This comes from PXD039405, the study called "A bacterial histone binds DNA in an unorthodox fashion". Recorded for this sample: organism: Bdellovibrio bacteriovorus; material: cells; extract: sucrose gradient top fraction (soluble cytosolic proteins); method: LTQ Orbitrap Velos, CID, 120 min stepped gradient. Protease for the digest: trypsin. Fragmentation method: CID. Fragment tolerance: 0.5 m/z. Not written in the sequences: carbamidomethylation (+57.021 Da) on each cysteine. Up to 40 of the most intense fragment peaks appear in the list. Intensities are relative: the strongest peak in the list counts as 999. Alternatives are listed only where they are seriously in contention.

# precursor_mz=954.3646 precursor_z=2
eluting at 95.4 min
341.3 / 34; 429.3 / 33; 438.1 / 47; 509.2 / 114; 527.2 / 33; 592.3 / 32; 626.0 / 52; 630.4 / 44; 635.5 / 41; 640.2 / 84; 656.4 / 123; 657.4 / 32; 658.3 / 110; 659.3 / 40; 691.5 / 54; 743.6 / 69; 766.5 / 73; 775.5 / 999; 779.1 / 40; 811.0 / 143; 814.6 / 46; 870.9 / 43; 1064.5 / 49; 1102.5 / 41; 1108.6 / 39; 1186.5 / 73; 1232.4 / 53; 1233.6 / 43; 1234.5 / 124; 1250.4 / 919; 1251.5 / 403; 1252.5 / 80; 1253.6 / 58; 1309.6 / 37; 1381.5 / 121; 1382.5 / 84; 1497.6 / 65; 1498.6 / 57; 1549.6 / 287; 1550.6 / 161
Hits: {"ESAAPAMPGHDGMGGMGGM[+15.9949]M": "40%", "ESAAPAMPGHDGMGGMGGMM[+15.9949]": "35%", "ESAAPAMPGHDGMGGM[+15.9949]GGMM": "15%"}
Same sequence; the site is what is uncertain.
Species: Bdellovibrio bacteriovorus
Fragment assignments, assuming the first:
b4-H2O: 341.3
b5-H2O: 438.1
b6-H2O: 509.2
b6: 527.2
y13++: 626.0
a7: 630.4
b7-H2O: 640.2
y7: 656.4
y7 13C: 657.4
b7: 658.3
b7 13C: 659.3
y14++: 691.5
y16++: 775.5
y17++: 811.0
b11: 1064.5
y13-H2O: 1232.4
y13-H2O 13C: 1233.6
b13-H2O: 1234.5
y13: 1250.4
y13 13C: 1251.5
b14: 1309.6
y14: 1381.5
y14 13C: 1382.5
b16: 1497.6
b16 13C: 1498.6
y16: 1549.6
y16 13C: 1550.6